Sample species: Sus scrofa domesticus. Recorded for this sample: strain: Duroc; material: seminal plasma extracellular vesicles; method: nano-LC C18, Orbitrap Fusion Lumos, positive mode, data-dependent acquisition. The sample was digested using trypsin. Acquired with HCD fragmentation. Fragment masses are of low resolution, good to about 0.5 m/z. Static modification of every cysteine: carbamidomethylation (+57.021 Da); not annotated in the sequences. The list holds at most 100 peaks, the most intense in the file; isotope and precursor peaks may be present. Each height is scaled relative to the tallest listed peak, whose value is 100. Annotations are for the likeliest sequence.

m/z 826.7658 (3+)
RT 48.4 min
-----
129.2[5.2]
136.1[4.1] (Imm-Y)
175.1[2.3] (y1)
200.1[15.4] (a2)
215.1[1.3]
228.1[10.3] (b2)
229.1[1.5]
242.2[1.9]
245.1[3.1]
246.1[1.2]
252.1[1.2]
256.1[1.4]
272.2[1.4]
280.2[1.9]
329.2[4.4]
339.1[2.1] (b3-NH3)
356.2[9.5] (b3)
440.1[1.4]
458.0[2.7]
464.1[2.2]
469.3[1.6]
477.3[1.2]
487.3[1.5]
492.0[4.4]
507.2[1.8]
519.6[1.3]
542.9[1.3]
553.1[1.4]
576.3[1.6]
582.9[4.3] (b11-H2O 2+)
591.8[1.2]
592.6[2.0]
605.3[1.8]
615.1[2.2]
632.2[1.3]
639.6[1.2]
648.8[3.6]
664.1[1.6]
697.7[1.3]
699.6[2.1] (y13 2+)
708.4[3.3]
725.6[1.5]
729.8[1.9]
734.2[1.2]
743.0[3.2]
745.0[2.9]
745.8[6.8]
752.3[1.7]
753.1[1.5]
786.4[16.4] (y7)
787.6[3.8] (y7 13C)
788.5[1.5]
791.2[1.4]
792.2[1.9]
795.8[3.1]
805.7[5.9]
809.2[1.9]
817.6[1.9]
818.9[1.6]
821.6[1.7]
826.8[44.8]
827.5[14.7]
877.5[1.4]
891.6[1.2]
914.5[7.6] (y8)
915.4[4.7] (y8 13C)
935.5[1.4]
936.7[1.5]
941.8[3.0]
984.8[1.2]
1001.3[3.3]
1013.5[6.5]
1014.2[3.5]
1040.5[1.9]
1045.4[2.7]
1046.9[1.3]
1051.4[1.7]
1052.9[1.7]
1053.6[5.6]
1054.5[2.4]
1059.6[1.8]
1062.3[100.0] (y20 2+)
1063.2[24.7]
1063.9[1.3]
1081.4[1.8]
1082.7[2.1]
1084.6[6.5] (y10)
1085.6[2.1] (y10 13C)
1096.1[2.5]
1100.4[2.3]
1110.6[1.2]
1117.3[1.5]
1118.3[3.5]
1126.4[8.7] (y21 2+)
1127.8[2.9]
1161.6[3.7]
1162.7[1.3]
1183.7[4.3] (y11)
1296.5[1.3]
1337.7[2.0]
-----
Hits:
1. NLQPGSEYAVTLVAVKGNQQSPR and a sodium ion in place of a proton (+21.982 Da), position not fixed by the fragments	highly likely
Observed mass: 2477.276 Da